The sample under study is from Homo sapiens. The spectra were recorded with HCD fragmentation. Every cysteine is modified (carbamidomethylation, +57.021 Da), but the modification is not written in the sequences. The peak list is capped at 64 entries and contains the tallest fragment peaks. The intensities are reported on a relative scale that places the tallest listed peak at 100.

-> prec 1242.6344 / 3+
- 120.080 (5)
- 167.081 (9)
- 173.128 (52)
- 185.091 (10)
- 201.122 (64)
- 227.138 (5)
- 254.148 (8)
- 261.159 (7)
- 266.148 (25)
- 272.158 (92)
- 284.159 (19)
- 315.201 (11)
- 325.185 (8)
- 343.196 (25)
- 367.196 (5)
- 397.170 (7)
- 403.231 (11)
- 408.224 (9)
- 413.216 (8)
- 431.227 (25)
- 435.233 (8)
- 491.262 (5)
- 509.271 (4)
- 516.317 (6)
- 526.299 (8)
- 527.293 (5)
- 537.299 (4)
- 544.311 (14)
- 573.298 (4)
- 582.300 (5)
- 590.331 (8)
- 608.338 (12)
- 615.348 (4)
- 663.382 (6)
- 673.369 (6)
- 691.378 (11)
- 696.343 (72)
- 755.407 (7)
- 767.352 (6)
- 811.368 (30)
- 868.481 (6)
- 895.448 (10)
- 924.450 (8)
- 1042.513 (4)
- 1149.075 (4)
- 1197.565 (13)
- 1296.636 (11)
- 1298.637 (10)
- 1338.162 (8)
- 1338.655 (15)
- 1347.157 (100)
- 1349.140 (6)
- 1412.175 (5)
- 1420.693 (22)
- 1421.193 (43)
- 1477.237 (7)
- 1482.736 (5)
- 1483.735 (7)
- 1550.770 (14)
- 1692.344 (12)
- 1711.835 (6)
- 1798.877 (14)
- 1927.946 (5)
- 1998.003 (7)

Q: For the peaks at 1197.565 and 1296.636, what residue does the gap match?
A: The spacing of 99.071 matches valine (V), whose residue mass is 99.068.

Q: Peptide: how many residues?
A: Residues: 34.

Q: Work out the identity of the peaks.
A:
imm F	120.08
internal-PS-H2O	167.08
a2	173.13
internal-PS	185.09
b2	201.12
b3-H2O	254.15
internal-FI	261.16
internal-PSV-H2O	266.15
b3	272.16
internal-PSV	284.16
a4	315.20
b4-H2O	325.19
b4	343.20
internal-PPSD	397.17
internal-FIF	408.22
internal-PSVF	431.23
y3	435.23
b6-H2O	509.27
internal-PSVFI	544.31
y4	582.30
b7-H2O	608.34
internal-PSVFIF	691.38
y5	696.34
b8-H2O	755.41
y6	811.37
b9-H2O	868.48
y7	924.45
y20^2	1149.08
y9	1197.57
y10	1296.64
y23^2	1298.64
y24-H2O^2	1338.16
y24-NH3^2	1338.66
y24^2	1347.16
y25-NH3^2	1412.18
y25^2	1420.69
y25^2 isotope	1421.19
y26^2	1477.24
y12	1482.74
y12 isotope	1483.74
y27^2	1550.77
y30^2	1692.34
y15	1711.84
y16	1798.88
b19-NH3	1998.00

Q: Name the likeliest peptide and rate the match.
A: TVAAPSVFIFPPSDEQLKSGTASVVCLLN[+0.9840]NFYPR
Posterior probability: 0.95